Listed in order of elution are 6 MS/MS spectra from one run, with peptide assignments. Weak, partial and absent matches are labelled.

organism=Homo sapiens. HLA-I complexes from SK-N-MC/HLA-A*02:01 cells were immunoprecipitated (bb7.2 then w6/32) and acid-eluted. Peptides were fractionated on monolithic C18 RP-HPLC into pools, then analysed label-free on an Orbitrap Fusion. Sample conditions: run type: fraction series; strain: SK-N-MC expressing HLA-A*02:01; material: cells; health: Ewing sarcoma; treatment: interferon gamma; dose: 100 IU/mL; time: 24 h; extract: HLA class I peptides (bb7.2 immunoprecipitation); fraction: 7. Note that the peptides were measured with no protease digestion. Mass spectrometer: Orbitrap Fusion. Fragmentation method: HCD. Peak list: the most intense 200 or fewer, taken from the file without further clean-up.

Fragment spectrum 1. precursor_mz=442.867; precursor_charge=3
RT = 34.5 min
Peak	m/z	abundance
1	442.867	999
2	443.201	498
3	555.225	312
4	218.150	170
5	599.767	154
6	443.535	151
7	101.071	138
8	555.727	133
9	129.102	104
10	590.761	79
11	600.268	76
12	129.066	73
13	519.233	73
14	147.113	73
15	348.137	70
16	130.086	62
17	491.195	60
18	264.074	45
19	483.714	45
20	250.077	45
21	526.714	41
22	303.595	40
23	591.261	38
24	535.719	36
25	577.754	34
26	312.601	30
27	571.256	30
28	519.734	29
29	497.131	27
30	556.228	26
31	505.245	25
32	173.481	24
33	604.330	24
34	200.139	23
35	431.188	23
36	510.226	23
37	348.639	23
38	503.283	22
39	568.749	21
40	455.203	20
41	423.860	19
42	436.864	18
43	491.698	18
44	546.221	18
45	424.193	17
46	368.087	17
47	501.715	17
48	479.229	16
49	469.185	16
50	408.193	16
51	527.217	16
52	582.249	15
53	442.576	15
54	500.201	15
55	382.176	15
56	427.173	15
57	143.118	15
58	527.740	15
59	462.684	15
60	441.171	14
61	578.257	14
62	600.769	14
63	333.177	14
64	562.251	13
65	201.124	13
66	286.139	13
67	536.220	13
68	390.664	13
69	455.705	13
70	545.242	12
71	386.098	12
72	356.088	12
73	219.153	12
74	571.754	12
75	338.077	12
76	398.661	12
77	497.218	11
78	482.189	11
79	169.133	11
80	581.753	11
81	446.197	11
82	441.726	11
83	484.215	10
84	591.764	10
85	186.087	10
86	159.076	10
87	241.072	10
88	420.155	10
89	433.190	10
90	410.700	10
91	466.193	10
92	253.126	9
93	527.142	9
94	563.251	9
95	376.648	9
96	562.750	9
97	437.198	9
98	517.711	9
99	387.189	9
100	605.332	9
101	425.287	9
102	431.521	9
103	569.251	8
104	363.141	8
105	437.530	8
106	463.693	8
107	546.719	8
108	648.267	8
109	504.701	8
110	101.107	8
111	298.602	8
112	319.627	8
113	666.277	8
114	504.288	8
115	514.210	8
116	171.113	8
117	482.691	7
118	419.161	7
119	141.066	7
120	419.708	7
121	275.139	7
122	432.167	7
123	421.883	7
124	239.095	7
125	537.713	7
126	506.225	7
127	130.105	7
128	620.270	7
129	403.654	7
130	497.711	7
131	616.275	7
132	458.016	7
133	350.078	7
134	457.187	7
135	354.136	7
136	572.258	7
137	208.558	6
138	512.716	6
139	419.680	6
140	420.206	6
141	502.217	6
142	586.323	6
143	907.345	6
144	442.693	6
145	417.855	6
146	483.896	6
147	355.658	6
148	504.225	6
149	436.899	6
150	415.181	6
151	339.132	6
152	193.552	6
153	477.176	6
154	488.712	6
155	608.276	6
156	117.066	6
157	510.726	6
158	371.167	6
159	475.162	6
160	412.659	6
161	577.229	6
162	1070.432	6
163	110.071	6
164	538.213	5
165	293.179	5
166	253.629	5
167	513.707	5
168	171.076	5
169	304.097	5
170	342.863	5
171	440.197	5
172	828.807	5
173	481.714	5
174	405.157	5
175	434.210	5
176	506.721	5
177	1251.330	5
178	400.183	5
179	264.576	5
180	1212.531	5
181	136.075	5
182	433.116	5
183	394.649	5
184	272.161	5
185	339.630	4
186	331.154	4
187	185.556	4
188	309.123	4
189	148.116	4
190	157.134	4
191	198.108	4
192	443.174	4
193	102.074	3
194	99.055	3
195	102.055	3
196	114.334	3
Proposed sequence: unidentified

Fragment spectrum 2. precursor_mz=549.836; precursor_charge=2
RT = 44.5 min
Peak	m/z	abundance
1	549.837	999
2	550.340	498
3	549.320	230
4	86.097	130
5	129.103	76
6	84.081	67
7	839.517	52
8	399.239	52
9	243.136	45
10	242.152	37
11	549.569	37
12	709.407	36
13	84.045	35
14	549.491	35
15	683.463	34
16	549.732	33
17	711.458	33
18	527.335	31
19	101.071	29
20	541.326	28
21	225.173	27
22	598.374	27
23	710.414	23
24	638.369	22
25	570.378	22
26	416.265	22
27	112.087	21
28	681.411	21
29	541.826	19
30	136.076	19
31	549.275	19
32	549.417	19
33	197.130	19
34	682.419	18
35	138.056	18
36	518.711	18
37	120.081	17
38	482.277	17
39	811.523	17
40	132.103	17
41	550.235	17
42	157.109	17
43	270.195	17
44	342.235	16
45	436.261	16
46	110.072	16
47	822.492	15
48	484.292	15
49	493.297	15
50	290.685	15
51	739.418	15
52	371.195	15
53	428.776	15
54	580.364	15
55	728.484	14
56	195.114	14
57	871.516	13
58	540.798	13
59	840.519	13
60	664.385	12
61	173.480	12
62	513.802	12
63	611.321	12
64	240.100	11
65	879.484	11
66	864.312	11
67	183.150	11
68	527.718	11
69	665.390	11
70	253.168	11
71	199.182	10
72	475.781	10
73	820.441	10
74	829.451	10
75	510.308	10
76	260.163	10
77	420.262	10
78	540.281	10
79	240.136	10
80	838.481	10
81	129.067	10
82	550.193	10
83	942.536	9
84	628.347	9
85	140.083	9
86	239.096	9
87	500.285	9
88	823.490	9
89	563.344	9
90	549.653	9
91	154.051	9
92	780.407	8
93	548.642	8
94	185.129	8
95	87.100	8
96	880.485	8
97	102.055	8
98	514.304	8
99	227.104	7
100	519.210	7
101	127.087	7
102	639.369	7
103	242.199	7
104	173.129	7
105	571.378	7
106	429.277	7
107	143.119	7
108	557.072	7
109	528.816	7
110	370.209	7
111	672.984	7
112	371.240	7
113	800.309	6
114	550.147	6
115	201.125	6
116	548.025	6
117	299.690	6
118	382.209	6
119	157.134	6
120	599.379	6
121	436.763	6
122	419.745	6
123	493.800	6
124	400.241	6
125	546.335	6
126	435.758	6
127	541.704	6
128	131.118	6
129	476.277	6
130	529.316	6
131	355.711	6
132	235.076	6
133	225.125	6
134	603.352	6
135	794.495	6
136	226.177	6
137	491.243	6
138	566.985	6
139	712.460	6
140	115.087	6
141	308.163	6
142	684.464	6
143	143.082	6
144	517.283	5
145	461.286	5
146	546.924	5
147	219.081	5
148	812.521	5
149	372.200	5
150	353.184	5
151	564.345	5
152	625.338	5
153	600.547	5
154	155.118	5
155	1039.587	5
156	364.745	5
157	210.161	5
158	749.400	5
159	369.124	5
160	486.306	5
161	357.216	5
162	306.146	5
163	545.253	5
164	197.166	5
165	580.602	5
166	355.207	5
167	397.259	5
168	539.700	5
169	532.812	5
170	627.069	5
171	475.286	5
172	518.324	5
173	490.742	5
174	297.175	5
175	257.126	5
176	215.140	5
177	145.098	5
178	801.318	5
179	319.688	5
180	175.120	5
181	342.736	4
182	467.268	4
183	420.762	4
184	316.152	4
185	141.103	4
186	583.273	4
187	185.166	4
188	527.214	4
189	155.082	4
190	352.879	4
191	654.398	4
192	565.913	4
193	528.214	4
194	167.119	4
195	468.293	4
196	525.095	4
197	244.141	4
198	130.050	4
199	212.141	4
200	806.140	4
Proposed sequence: RLEKALQQL
P(correct): 95%
Close rivals: none in contention
Labelled peaks: 84.045 = E-H2O immonium, 84.081 = K-NH3 immonium, 86.097 = L/I immonium, 87.100 = L/I immonium 13C, 101.071 = Q immonium, 102.055 = E immonium, 112.087 = R-NH3 immonium, 132.103 = y1+, 242.152 = y2-H2O+, 242.199 = a2+, 243.136 = y2-NH3+, 244.141 = y2-NH3+ 13C, 253.168 = b2-NH3+, 260.163 = y2+, 270.195 = b2+, 290.685 = b5-H2O++, 299.690 = b5++, 370.209 = y3-H2O+, 371.195 = y3-NH3+, 371.240 = a3+, 372.200 = y3-NH3+ 13C, 382.209 = b3-NH3+, 399.239 = b3+, 400.241 = b3+ 13C, 420.262 = b7++, 420.762 = b7++ 13C, 475.286 = b8-H2O++, 475.781 = b8-NH3++, 484.292 = b8++, 510.308 = b4-NH3+, 527.335 = b4+, 541.326 = prec-NH3++, 541.826 = prec-NH3++ 13C, 549.837 = prec++, 570.378 = a5+, 571.378 = a5+ 13C, 580.364 = b5-H2O+, 598.374 = b5+, 599.379 = b5+ 13C, 683.463 = a6+, 684.464 = a6+ 13C, 711.458 = b6+, 712.460 = b6+ 13C, 811.523 = a7+, 812.521 = a7+ 13C, 822.492 = b7-NH3+, 823.490 = b7-NH3+ 13C, 839.517 = b7+, 840.519 = b7+ 13C

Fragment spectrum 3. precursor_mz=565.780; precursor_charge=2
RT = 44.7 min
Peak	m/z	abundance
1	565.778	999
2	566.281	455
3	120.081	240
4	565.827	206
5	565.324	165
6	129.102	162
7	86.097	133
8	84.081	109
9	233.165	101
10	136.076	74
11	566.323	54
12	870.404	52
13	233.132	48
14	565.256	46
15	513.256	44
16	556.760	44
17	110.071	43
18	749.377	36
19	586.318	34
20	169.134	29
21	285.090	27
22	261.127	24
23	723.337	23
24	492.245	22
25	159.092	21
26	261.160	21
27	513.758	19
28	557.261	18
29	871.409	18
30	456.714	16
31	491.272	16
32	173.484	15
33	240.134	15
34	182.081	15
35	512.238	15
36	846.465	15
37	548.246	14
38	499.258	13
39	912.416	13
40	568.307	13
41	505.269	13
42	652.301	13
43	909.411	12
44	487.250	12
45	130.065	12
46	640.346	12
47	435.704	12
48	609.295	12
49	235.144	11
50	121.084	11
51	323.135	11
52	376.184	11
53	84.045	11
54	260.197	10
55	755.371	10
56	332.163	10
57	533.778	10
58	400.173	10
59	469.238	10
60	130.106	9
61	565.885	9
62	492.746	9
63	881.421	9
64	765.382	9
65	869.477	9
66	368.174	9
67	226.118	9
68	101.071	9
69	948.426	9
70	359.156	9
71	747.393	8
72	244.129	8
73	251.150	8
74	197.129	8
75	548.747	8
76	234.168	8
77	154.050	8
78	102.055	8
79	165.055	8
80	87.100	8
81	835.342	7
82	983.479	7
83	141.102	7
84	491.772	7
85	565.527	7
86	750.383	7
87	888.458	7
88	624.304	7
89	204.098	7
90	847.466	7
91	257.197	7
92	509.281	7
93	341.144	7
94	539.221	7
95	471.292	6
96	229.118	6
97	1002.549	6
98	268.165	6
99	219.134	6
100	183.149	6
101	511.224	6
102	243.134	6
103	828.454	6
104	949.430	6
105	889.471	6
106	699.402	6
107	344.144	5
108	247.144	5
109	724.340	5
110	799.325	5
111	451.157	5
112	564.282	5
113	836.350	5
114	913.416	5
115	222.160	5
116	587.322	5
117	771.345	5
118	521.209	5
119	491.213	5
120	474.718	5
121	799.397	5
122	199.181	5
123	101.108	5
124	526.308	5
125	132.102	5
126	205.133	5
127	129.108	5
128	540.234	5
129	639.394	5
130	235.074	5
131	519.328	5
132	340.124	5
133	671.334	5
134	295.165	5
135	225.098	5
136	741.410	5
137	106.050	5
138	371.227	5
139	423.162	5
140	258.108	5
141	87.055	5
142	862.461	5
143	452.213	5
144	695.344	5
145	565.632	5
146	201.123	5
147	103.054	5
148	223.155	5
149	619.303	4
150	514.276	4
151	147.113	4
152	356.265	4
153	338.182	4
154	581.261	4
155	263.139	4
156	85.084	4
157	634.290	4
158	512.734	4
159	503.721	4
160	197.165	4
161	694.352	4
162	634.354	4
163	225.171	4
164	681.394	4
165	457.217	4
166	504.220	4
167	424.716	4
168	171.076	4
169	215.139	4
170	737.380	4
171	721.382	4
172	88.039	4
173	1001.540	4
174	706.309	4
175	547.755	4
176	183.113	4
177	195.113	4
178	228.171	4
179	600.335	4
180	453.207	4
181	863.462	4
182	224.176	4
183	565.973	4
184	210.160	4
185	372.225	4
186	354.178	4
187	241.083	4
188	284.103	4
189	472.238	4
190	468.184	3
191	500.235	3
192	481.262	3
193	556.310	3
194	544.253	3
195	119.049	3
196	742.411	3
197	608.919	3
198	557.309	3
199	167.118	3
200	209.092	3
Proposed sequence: FLDDKKVYC
P(correct): 95%
Close rivals: none in contention
Labelled peaks: 84.081 = K-NH3 immonium, 85.084 = K-NH3 immonium 13C, 86.097 = L/I immonium, 87.100 = L/I immonium 13C, 88.039 = D immonium, 101.108 = K immonium, 120.081 = F immonium, 121.084 = F immonium 13C, 136.076 = Y immonium, 233.165 = a2+, 234.168 = a2+ 13C, 261.160 = b2+, 285.090 = y2+, 344.144 = int LDD, 356.265 = int KKV, 359.156 = int DDK, 372.225 = int DKK, 376.184 = b3+, 435.704 = y7++, 471.292 = int DKKV, 472.238 = int LDDK, 487.250 = int DDKK, 491.213 = b4+, 492.245 = y8++, 492.746 = y8++ 13C, 505.269 = b8++, 519.328 = int KKVY, 565.778 = prec++, 619.303 = b5+, 640.346 = y5+, 747.393 = b6+, 755.371 = y6+, 828.454 = b7-H2O+, 846.465 = b7+, 847.466 = b7+ 13C, 870.404 = y7+, 871.409 = y7+ 13C, 983.479 = y8+

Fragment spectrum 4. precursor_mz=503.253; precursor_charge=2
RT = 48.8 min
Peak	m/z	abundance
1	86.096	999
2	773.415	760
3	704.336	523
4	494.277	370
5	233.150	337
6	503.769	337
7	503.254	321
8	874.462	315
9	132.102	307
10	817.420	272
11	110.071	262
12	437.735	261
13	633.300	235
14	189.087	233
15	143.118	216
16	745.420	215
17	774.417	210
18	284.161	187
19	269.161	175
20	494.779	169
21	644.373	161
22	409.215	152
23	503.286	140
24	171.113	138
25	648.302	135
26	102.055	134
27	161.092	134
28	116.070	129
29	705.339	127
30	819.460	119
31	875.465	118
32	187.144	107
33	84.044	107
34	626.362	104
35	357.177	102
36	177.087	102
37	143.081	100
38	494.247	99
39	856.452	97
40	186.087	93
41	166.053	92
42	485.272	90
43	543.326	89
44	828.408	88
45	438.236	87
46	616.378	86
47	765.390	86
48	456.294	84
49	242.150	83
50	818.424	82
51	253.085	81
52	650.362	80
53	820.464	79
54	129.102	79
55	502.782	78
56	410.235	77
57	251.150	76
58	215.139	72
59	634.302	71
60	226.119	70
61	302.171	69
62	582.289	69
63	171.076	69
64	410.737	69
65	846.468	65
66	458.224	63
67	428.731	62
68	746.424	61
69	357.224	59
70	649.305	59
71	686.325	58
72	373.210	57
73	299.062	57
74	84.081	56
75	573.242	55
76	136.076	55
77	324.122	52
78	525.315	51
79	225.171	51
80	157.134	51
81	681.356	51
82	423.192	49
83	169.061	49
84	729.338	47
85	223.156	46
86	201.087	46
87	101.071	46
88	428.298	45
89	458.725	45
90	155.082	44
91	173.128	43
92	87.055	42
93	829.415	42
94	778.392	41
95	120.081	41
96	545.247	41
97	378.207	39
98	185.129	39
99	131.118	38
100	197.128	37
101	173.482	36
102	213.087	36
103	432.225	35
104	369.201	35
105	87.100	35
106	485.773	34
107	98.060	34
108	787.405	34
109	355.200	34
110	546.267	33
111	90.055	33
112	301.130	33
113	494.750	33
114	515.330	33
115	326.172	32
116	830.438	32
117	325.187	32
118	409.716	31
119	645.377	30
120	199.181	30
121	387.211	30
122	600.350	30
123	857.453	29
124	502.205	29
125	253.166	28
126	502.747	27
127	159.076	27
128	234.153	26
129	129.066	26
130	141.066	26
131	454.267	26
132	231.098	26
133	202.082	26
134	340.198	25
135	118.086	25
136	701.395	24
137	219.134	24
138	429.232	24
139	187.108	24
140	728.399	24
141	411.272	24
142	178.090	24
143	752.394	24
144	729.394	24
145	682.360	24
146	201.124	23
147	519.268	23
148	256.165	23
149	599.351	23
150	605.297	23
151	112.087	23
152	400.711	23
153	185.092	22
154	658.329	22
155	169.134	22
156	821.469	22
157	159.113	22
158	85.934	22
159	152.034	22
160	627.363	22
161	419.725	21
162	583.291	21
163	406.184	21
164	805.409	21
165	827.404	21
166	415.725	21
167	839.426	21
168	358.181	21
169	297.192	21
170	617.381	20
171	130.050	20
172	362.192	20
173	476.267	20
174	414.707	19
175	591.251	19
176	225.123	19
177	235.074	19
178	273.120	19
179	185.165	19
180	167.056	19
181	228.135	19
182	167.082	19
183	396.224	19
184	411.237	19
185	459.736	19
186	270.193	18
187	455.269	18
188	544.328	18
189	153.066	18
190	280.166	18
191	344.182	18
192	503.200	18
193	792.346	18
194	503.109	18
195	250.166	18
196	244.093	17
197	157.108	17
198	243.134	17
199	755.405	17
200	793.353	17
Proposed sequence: STIASNYHL
P(correct): 99%
Close rivals: none in contention
Labelled peaks: 86.096 = L/I immonium, 87.055 = N immonium, 87.100 = L/I immonium 13C, 110.071 = H immonium, 132.102 = y1+, 136.076 = Y immonium, 161.092 = a2+, 171.076 = b2-H2O+, 189.087 = b2+, 251.150 = y2-H2O+, 269.161 = y2+, 273.120 = int ASN, 284.161 = b3-H2O+, 302.171 = b3+, 355.200 = b4-H2O+, 373.210 = b4+, 409.215 = y7++, 409.716 = y7++ 13C, 432.225 = y3+, 459.736 = y8++, 494.247 = prec-H2O++, 494.750 = prec-H2O++ 13C, 502.205 = int SNYH, 503.254 = prec++, 546.267 = y4+, 633.300 = y5+, 634.302 = y5+ 13C, 686.325 = y6-H2O+, 704.336 = y6+, 705.339 = y6+ 13C, 817.420 = y7+, 818.424 = y7+ 13C
Probably mixed in: RLSVSTETL (2+, m/z 503.28): 233.150 = y2+, 270.193 = b2+, 357.224 = b3+, 362.192 = y3+, 456.294 = b4+, 543.326 = b5+, 644.373 = b6+, 773.415 = b7+, 874.462 = b8+

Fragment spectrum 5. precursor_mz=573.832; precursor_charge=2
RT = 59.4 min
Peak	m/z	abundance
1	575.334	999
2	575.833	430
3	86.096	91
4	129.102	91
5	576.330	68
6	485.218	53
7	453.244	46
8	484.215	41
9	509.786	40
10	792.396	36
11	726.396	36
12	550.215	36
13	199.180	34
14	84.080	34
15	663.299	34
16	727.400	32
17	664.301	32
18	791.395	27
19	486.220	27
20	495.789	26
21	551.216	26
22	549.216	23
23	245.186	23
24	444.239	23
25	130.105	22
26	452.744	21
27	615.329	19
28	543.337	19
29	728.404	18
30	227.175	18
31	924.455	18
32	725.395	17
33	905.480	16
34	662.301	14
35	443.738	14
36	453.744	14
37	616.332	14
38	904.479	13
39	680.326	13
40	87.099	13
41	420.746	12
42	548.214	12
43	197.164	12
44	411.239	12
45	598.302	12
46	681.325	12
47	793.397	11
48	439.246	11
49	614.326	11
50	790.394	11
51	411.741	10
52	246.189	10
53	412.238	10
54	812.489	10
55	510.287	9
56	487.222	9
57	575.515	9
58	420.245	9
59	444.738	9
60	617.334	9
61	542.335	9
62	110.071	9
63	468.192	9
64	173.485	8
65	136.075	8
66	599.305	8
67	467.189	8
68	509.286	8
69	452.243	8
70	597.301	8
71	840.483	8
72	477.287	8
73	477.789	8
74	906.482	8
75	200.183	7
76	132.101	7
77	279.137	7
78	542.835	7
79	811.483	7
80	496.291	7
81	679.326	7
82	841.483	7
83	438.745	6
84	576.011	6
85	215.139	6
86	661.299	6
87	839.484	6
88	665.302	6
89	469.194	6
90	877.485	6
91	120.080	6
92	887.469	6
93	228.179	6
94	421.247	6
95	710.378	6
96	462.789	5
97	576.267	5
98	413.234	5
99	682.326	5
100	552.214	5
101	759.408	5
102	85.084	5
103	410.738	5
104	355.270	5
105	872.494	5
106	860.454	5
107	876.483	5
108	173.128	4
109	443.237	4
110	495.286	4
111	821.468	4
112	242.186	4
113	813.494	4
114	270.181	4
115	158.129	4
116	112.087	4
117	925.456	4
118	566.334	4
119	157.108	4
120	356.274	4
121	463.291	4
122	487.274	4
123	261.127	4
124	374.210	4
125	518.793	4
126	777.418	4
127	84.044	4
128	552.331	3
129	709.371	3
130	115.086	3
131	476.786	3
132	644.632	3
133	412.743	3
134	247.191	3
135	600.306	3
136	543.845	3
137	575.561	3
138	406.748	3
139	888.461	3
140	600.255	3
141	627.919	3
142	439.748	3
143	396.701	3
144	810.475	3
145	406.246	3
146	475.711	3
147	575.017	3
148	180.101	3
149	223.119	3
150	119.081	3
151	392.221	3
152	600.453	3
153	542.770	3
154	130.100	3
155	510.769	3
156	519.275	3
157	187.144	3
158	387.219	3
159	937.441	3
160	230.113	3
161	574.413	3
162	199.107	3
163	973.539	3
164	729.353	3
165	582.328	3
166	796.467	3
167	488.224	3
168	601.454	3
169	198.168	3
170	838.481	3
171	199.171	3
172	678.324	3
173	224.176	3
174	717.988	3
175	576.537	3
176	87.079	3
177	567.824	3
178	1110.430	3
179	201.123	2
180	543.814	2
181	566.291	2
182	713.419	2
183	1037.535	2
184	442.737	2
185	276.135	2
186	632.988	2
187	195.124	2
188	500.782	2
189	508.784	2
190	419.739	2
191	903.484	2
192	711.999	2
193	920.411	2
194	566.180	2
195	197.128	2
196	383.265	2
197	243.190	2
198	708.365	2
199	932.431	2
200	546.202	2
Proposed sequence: no confident match

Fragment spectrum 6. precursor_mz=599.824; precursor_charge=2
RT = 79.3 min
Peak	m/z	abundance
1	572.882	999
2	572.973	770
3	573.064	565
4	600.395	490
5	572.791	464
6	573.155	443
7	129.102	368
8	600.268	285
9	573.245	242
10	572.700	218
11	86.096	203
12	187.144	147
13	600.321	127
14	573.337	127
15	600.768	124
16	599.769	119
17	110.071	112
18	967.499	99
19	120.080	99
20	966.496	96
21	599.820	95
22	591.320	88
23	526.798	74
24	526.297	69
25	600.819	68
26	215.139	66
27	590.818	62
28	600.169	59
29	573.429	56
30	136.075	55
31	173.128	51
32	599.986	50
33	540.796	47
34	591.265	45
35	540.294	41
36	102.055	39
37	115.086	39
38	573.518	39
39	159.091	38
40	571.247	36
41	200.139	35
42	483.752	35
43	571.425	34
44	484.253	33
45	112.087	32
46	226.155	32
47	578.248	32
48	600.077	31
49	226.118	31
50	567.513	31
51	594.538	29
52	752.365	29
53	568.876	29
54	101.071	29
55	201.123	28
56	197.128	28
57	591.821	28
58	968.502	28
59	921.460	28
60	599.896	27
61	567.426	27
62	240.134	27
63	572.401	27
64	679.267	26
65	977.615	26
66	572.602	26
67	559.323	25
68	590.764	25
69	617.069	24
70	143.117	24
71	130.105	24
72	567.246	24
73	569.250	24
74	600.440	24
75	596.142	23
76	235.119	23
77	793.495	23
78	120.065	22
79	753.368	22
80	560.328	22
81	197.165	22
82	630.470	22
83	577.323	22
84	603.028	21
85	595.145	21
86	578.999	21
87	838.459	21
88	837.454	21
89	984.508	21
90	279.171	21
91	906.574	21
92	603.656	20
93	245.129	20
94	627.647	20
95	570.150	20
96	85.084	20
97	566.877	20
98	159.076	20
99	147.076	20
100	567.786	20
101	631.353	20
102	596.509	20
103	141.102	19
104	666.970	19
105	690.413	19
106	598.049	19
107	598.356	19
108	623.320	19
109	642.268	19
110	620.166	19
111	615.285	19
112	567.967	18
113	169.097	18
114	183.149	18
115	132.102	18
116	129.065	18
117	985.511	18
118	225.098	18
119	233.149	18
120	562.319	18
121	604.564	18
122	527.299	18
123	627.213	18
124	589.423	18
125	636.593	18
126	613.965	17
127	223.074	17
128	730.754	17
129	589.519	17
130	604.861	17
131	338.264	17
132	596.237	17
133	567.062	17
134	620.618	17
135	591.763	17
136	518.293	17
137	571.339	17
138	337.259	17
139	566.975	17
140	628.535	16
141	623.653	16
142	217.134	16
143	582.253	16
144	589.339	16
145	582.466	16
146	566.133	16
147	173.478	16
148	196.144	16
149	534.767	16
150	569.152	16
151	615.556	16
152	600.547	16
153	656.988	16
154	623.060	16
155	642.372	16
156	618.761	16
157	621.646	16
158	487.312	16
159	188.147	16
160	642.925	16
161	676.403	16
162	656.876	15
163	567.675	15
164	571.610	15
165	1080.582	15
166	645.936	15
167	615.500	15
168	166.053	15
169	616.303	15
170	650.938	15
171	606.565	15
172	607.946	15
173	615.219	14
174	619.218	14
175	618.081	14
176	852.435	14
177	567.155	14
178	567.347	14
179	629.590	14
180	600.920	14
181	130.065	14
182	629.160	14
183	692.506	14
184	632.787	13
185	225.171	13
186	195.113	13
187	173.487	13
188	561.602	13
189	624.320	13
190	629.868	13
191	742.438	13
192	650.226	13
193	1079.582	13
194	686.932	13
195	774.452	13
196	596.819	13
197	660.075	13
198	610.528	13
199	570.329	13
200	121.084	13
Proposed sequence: TLAKYLM[+15.9949]ELT
P(correct): 65%
Close rivals: none in contention
Labelled peaks: 86.096 = L/I immonium, 102.055 = y1-H2O+, 120.065 = y1+, 136.075 = Y immonium, 187.144 = a2+, 188.147 = a2+ 13C, 197.128 = b2-H2O+, 215.139 = b2+, 233.149 = y2+, 483.752 = b8++, 484.253 = b8++ 13C, 540.294 = b9++, 540.796 = b9++ 13C, 559.323 = b5-H2O+, 590.818 = prec-H2O++, 591.320 = prec-H2O++ 13C, 591.821 = prec-H2O++ 13C2, 599.820 = prec++, 690.413 = b6+, 837.454 = b7+, 838.459 = b7+ 13C, 966.496 = b8+, 967.499 = b8+ 13C, 968.502 = b8+ 13C2, 984.508 = y8+, 985.511 = y8+ 13C, 1079.582 = b9+, 1080.582 = b9+ 13C